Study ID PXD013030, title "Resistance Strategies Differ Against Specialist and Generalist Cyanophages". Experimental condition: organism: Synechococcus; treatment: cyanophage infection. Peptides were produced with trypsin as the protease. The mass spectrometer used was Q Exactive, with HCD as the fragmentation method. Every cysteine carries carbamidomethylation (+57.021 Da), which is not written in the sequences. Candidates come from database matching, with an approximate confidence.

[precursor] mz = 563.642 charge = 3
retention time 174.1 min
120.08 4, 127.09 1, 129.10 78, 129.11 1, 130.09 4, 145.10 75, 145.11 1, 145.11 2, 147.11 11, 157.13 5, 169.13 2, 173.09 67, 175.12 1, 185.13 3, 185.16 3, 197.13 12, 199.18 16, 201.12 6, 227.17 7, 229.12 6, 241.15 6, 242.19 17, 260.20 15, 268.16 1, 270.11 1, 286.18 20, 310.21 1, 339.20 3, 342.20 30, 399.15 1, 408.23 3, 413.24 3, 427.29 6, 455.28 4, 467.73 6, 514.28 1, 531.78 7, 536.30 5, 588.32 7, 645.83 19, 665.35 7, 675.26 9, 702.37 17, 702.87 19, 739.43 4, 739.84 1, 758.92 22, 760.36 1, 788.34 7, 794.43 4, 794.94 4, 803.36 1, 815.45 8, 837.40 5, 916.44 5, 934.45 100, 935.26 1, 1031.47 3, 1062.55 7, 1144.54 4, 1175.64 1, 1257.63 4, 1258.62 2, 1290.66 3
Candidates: {"TALLDLKPGDEFEIK": "99%"}
Monoisotopic mass: 1687.9033 Da | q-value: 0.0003 | Specificity: one end was not made by the enzyme | Residues whose order the peaks leave open: G9-D10, F12-E13
Marked peaks:
ion	m/z
y1	147.11
y2	260.20
y4	536.30
y5	665.35
y7	837.40
y8	934.45
y8²⁺	467.73
y9	1062.55
y9²⁺	531.78
y10	1175.64
y10²⁺	588.32
y11	1290.66
y11²⁺	645.83
y12²⁺	702.37
y13²⁺	758.92
y14²⁺	794.43
b2	173.09
b3	286.18
b5	514.28
y1-H2O	129.10
y1-NH3	130.09
y2-H2O	242.19
y8-H2O	916.44
b3-H2O	268.16
a2	145.10
internal AL-CO	157.13
internal AL	185.13
internal LL-CO	199.18
internal LD-CO	201.12
internal LL	227.17
internal LD	229.12
internal PGD	270.11
internal LLD	342.20
internal PGDE	399.15
internal ALLD	413.24
internal LLDL	455.28
internal PGDEFE	675.26
imm F	120.08
y12²⁺ isotope	702.87
y14²⁺ isotope	794.94